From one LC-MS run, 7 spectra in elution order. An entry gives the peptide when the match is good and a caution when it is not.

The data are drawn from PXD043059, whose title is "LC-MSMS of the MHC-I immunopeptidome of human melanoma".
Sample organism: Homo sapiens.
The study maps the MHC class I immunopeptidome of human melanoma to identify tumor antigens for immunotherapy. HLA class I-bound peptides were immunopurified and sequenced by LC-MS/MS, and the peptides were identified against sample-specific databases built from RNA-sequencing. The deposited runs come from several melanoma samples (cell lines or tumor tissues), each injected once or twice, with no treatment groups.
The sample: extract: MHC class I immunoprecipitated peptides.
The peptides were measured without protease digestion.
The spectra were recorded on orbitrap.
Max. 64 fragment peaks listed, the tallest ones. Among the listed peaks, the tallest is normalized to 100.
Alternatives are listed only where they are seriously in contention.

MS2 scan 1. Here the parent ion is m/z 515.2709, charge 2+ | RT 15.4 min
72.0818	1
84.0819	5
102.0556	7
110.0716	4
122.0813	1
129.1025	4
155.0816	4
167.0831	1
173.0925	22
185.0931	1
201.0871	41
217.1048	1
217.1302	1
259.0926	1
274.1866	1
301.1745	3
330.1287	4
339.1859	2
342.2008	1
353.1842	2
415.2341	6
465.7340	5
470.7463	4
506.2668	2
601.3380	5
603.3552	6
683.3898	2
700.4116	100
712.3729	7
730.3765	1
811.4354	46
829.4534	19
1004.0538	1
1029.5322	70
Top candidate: AEEPSNKRV
Match probability: 95%
Peaks accounted for: 274.1866 y2 +RV, 603.3552 y5 +SNK, 700.4116 y6 +P, 829.4534 y7 +E, 415.2341 y7 2+, 201.0871 b2 +AE, 330.1287 b3 +E, 683.3898 y6-NH3, 342.2008 y6-NH3 2+, 811.4354 y7-H2O, 470.7463 y8-H2O 2+, 173.0925 a2, 506.2668 parent-H2O 2+, 1029.5322 parent, 167.0831 internal-PS-H2O, 185.0931 internal-PS, 259.0926 internal-EE, 72.0818 imm. V, 84.0819 imm. K-NH3, 102.0556 imm. E

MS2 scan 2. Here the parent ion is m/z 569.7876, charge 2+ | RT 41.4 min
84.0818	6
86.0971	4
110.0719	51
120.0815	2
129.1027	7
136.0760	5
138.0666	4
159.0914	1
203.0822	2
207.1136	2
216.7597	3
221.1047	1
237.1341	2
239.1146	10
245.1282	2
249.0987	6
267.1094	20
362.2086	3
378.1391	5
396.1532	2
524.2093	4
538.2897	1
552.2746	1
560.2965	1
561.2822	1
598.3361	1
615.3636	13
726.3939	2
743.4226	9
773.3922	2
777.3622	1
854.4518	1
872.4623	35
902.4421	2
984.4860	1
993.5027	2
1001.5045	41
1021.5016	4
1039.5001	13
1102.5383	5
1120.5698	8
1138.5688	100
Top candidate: HEEQPRPFV
Match probability: 99%
Peaks accounted for: 362.2086 y3 +PFV, 615.3636 y5 +PR, 743.4226 y6 +Q, 872.4623 y7 +E, 1001.5045 y8 +E, 267.1094 b2 +HE, 396.1532 b3 +E, 524.2093 b4 +Q, 777.3622 b6 +PR, 1021.5016 b8 +PF, 598.3361 y5-NH3, 726.3939 y6-NH3, 854.4518 y7-H2O, 984.4860 y8-NH3, 249.0987 b2-H2O, 378.1391 b3-H2O, 239.1146 a2, 561.2822 parent-NH3 2+, 1138.5688 parent, 245.1282 internal-PF, 110.0719 imm. H, 120.0815 imm. F

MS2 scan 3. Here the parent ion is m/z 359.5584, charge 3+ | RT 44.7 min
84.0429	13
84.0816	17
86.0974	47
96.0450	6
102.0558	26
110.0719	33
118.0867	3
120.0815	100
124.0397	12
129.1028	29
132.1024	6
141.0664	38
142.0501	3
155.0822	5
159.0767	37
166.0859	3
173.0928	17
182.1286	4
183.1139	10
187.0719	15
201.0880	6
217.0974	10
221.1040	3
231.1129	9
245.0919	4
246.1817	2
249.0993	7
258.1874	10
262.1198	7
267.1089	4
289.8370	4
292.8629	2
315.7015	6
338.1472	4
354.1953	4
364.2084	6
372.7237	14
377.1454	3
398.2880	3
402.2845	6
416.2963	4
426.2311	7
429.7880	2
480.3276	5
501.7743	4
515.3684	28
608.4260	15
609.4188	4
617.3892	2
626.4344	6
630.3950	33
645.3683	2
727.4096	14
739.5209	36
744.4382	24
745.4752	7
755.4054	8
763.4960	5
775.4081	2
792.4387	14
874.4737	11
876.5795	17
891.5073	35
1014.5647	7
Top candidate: AEHPRLLKL
Match probability: 70%
Peaks accounted for: 132.1024 y1 +L, 739.5209 y6, 876.5795 y7 +H, 292.8629 y7 3+, 201.0880 b2 +AE, 338.1472 b3 +H, 173.0928 a2, 480.3276 internal-PRLL, 608.4260 internal-PRLLK, 84.0816 imm. K-NH3, 86.0974 imm. L/I, 102.0558 imm. E, 110.0719 imm. H
Probable second peptide in the scan: GEFNDLRKV [z=3] - 118.0867 y1, 187.0719 b2, 246.1817 y2, 402.2845 y3, 515.3684 y4, 630.3950 y5, 744.4382 y6, 891.5073 y7

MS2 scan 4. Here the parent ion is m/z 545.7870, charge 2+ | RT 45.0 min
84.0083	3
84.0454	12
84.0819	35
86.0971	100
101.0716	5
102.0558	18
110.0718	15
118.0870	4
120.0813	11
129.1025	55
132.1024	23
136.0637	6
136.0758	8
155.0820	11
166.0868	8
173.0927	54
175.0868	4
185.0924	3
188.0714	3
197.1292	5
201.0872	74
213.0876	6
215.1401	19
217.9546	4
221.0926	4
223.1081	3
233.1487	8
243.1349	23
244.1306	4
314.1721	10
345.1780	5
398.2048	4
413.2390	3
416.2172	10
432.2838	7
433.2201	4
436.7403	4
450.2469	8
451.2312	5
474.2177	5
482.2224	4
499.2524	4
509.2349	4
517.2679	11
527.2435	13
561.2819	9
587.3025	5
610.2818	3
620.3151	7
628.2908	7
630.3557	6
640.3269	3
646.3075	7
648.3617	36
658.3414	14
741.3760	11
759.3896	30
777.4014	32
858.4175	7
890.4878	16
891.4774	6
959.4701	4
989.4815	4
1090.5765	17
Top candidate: AEIETDKATI
Match probability: 99%
Peaks accounted for: 132.1024 y1 +I, 233.1487 y2 +T, 432.2838 y4 +KA, 648.3617 y6 +TD, 777.4014 y7 +E, 890.4878 y8 +I, 201.0872 b2 +AE, 314.1721 b3 +I, 858.4175 b8, 959.4701 b9 +T, 215.1401 y2-H2O, 630.3557 y6-H2O, 759.3896 y7-H2O, 436.7403 y8-H2O 2+, 173.0927 a2, 243.1349 internal-EI, 244.1306 internal-DK, 345.1780 internal-TDK, 416.2172 internal-TDKA, 474.2177 internal-ETDK, 84.0454 imm. E-H2O, 84.0819 imm. K-NH3, 86.0971 imm. L/I, 102.0558 imm. E

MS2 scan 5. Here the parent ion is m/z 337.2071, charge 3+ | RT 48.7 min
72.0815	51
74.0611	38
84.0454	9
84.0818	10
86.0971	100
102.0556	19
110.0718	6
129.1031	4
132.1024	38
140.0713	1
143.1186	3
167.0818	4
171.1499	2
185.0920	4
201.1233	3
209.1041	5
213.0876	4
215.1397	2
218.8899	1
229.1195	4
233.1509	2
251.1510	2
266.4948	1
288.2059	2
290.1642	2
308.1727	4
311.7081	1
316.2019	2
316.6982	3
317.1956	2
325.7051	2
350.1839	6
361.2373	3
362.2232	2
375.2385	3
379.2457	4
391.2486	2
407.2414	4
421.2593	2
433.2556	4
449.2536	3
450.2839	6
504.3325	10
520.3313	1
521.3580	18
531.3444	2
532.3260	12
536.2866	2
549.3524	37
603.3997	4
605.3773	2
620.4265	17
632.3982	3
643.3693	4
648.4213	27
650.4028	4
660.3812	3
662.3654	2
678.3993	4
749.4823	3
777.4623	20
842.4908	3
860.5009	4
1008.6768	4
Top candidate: KLHAVVETL
Match probability: 99%
Peaks accounted for: 132.1024 y1 +L, 233.1509 y2 +T, 379.2457 b3 +KLH, 450.2839 b4 +A, 549.3524 b5 +V, 648.4213 b6 +V, 777.4623 b7 +E, 215.1397 y2-H2O, 361.2373 b3-H2O, 362.2232 b3-NH3, 433.2556 b4-NH3, 531.3444 b5-H2O, 532.3260 b5-NH3, 316.2019 b6-NH3 2+, 860.5009 b8-H2O, 521.3580 a5, 620.4265 a6, 201.1233 internal-VE-CO, 209.1041 internal-HA, 229.1195 internal-VE, 251.1510 internal-LH, 308.1727 internal-HAV, 407.2414 internal-HAVV, 421.2593 internal-LHAV, 72.0815 imm. V, 74.0611 imm. T, 84.0454 imm. E-H2O, 84.0818 imm. K-NH3, 86.0971 imm. L/I, 102.0556 imm. E, 110.0718 imm. H

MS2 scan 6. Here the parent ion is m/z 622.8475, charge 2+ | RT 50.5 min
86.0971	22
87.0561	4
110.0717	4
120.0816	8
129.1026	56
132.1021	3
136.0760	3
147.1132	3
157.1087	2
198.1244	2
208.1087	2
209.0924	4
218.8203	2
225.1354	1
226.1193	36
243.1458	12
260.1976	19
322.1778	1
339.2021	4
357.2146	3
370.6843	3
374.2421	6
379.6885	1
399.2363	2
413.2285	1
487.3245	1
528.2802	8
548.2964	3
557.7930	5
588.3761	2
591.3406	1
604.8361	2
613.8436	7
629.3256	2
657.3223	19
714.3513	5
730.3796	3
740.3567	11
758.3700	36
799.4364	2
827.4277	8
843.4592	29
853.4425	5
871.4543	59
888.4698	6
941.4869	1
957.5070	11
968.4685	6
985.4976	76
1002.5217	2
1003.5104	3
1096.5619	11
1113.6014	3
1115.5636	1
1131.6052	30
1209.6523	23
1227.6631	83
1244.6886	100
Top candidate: RELEETLNKI
Match probability: 99%
Peaks accounted for: 132.1021 y1 +I, 260.1976 y2 +K, 374.2421 y3 +N, 487.3245 y4 +L, 588.3761 y5 +T, 399.2363 b3 +REL, 528.2802 b4 +E, 657.3223 b5 +E, 758.3700 b6 +T, 379.6885 b6 2+, 871.4543 b7 +L, 985.4976 b8 +N, 1113.6014 b9 +K, 357.2146 y3-NH3, 740.3567 b6-H2O, 370.6843 b6-H2O 2+, 853.4425 b7-H2O, 968.4685 b8-NH3, 1096.5619 b9-NH3, 548.2964 b9-H2O 2+, 629.3256 a5, 730.3796 a6, 843.4592 a7, 957.5070 a8, 613.8436 parent-H2O 2+, 1244.6886 parent, 86.0971 imm. L/I, 87.0561 imm. N

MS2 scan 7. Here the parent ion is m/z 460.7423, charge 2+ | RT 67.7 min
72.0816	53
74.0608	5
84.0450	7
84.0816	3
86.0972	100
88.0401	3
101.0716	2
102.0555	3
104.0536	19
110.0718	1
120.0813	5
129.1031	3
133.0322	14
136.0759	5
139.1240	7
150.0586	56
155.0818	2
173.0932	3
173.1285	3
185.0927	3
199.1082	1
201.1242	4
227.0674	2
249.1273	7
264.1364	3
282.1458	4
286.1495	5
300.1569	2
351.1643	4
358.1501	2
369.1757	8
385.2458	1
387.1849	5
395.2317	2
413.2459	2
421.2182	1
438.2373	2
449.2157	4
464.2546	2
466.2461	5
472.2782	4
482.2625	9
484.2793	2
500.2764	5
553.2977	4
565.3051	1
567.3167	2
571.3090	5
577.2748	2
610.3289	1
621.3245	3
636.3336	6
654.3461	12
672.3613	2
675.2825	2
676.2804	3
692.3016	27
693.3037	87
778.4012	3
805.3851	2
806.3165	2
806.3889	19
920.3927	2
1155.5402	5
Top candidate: SPTTIATVM
Match probability: 99%
Peaks accounted for: 150.0586 y1 +M, 249.1273 y2 +V, 421.2182 y4 +AT, 185.0927 b2 +SP, 387.1849 b4 +TT, 500.2764 b5 +I, 571.3090 b6 +A, 672.3613 b7 +T, 369.1757 b4-H2O, 482.2625 b5-H2O, 553.2977 b6-H2O, 654.3461 b7-H2O, 472.2782 a5, 155.0818 internal-AT-H2O, 173.0932 internal-AT, 173.1285 internal-TV-CO, 199.1082 internal-PT, 201.1242 internal-TV, 282.1458 internal-PTT-H2O, 300.1569 internal-PTT, 385.2458 internal-IATV, 484.2793 internal-PTTIA, 72.0816 imm. V, 74.0608 imm. T, 86.0972 imm. L/I, 104.0536 imm. M